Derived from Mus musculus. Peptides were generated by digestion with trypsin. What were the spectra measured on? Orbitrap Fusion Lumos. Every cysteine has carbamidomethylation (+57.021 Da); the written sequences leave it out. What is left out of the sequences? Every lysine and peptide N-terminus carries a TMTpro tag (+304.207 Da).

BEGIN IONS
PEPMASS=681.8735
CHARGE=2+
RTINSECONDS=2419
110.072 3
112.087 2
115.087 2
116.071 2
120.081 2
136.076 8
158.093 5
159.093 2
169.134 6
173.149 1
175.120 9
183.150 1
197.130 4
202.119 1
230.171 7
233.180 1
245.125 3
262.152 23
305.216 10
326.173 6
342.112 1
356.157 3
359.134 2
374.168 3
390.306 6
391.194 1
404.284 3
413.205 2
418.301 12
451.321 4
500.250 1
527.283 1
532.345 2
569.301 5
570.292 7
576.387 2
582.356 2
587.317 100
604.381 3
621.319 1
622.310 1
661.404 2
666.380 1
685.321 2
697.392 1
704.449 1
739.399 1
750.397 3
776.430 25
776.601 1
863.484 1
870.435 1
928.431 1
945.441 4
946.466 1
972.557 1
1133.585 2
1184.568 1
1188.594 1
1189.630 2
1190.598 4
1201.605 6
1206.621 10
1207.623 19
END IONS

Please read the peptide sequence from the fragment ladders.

Precursor at m/z 681.8735 and 2+, hence neutral mass 1361.732 Da.

The y-ion series, read from the C-terminus, with a start of 19.018 (water plus a proton):
y1 175.120: +156.102 = R
y2 262.152: +87.032 = S
y3 391.194: +129.042 = E
y5 587.317: +196.123 = a gap consistent with P + V
y 945.441: +358.124 = an unresolved gap
MH+ - last y ion: 417.30 = L/I with the terminal +304.21

Reading from the N-terminal end, the b series starts at a proton (1.007):
b1 418.301: +417.294 = L/I with the terminal +304.21
b2 604.381: +186.080 = W
b3 661.404: +57.023 = G
b4 776.430: +115.026 = D
b6 972.557: +196.127 = a gap consistent with P + V
From the final b ion to the full peptide (MH+, water subtracted): 372.17 = a gap consistent with W + W

The steps fix LWGD[196.127 Da]ESR, where a mass stands for residues that they leave open. Read L as L or I.

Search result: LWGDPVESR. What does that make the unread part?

Gap 196.127 -> PV (196.121)
The whole peptide comes to 1361.726 Da, against 1361.732 measured.

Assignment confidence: secure, 99%
Matched peaks: {"175.120": "y1", "262.152": "y2", "391.194": "y3", "587.317": "y5", "945.441": "y8", "418.301": "b1", "604.381": "b2", "661.404": "b3", "776.430": "b4", "972.557": "b6", "158.093": "y1-NH3", "245.125": "y2-NH3", "374.168": "y3-NH3", "569.301": "y5-H2O", "570.292": "y5-NH3", "685.321": "y6-NH3", "390.306": "a1", "576.387": "a2", "169.134": "internal PV-CO", "197.130": "internal PV", "326.173": "internal PVE", "359.134": "internal WGD", "413.205": "internal PVES", "112.087": "imm(R-NH3)", "159.093": "imm(W)", "305.216": "tag ion"}